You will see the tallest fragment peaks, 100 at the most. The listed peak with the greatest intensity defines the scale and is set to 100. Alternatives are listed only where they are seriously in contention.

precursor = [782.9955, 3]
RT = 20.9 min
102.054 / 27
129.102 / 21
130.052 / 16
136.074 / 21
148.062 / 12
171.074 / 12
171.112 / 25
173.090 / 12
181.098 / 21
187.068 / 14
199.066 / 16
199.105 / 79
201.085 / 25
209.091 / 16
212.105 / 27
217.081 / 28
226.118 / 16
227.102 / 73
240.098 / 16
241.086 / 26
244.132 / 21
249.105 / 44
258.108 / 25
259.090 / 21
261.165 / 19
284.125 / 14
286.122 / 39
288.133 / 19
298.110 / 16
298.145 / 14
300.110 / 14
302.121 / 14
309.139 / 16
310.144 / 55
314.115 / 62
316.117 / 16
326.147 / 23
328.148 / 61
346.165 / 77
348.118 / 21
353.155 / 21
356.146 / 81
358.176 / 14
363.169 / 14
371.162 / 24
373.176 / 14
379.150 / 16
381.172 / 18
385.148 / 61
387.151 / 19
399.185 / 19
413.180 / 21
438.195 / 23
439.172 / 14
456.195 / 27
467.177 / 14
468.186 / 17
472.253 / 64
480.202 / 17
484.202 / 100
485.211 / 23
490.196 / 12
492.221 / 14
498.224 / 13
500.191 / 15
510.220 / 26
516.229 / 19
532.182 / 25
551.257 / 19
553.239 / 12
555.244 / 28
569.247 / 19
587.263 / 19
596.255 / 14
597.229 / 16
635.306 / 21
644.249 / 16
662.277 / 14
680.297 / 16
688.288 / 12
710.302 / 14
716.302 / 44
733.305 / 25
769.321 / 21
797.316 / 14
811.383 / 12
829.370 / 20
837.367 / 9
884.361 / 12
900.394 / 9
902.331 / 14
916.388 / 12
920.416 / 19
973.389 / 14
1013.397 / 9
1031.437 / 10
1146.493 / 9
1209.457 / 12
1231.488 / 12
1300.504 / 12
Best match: EAPTESTAEGEESEAPEEQPTE
Chance of being right: 99%
Next best: none in contention
Modifications: none
Chemical formula: C94H143N23O47
Monoisotopic mass: 2345.9507 Da
Error: +6.0 ppm
Explained intensity: 20%
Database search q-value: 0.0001
Precursor neutral mass: 2345.965 Da
Assigned peaks: a1 (102.054) | y1-H2O (130.052) | y1 (148.062) | a2 (173.090) | b2 (201.085) | y2 (249.105) | b3 (298.145) | y3-H2O (328.148) | y3 (346.165) | b4-H2O (381.172) | b4 (399.185) | b5-H2O (510.220) | b7 (716.302) | y7 (829.370) | y8 (900.394) | b9 (916.388) | b12 (1231.488) | b13-H2O (1300.504)

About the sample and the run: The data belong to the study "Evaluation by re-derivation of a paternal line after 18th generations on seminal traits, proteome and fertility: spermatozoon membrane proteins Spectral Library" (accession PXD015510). The analysed material came from Oryctolagus cuniculus cuniculus. Pooled sperm membrane protein extracts resolved by 1D SDS-PAGE, 5 gel slices in-gel trypsin digested; nanoLC C18 30-min gradient on TripleTOF 5600, data-dependent acquisition for SWATH spectral library. Sample details: strain: paternal line R; material: spermatozoa. Protein cleavage by trypsin. The instrument was TripleTOF 5600.